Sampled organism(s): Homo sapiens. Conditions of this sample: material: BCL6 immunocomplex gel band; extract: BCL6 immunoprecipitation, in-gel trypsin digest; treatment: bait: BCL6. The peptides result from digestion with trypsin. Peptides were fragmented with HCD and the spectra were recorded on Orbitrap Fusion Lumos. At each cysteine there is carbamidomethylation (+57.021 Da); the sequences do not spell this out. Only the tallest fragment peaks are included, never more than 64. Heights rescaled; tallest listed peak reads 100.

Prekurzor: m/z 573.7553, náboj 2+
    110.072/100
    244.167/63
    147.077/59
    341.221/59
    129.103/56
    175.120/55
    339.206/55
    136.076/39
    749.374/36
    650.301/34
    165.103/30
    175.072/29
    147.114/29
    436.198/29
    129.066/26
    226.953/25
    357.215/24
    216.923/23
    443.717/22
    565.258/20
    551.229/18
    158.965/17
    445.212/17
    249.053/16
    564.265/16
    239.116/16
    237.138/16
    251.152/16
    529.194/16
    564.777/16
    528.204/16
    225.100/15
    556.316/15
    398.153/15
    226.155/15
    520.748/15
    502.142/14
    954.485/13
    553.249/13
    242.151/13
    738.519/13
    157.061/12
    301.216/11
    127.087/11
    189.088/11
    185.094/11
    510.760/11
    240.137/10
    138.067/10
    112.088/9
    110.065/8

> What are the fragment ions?
175.120 -> y(1)+; 436.198 -> y(3)+; 551.229 -> y(4)+; 650.301 -> y(5)+; 749.374 -> y(6)+; 443.717 -> y(7)++; 398.153 -> b(3)+; 110.072 -> H immonium; 112.088 -> R-NH3 immonium

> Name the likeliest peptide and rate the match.
MEHVVDTCR
Chance of being right: 99%

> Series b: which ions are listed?
b3.

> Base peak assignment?
The identity of the m/z 110.072 peak is H immonium: the immonium ion of histidine.

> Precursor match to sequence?
The mass error is +0.2 ppm, as the calculated m/z is 573.7552.

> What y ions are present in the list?
y1, y3, y4, y5, y6 and y7.